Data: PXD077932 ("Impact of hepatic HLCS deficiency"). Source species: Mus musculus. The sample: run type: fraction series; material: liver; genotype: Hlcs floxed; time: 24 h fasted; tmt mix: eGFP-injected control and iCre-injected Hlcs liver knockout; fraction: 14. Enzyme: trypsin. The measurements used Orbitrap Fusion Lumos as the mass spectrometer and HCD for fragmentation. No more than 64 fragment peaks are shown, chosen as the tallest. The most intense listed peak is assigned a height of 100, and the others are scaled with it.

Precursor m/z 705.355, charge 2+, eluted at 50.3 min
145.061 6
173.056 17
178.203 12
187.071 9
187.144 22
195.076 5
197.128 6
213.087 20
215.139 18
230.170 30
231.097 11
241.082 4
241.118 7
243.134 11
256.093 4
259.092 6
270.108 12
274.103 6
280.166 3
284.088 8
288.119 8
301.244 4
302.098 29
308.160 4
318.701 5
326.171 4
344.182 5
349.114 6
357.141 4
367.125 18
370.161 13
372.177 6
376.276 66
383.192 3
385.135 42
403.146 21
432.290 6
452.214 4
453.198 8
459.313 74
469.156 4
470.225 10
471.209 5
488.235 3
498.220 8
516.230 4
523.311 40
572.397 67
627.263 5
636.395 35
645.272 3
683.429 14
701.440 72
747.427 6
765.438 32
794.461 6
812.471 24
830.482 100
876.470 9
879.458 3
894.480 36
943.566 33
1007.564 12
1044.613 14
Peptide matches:
* DGETLEELM(+15.99)K(+229.16) 99%
Theoretical neutral mass: 1408.6959 Da
Bond coverage: 8 of 9
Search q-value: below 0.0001
Source protein: Plastin-3 (Pls3, Q99K51)
Location: 257-266
Organism: Mus musculus
Precursor neutral mass: 1408.695 Da
Labelled peaks: 145.061 (a2), 173.056 (b2), 230.170 (whole tag), 270.108 (int(GET-H2O)), 274.103 (a3), 284.088 (b3-H2O), 288.119 (int(GET)), 302.098 (b3), 326.171 (int(ETL-H2O)), 344.182 (int(ETL)), 372.177 (int(LEE)), 376.276 (y1), 385.135 (b4-H2O), 403.146 (b4), 459.313 (y2-CH4SO), 488.235 (a5), 498.220 (b5-H2O), 516.230 (b5), 523.311 (y2), 572.397 (y3-CH4SO), 627.263 (b6-H2O), 636.395 (y3), 645.272 (b6), 701.440 (y4-CH4SO), 747.427 (y4-H2O), 765.438 (y4), 830.482 (y5-CH4SO), 876.470 (y5-H2O), 894.480 (y5), 943.566 (y6-CH4SO), 1007.564 (y6), 1044.613 (y7-CH4SO)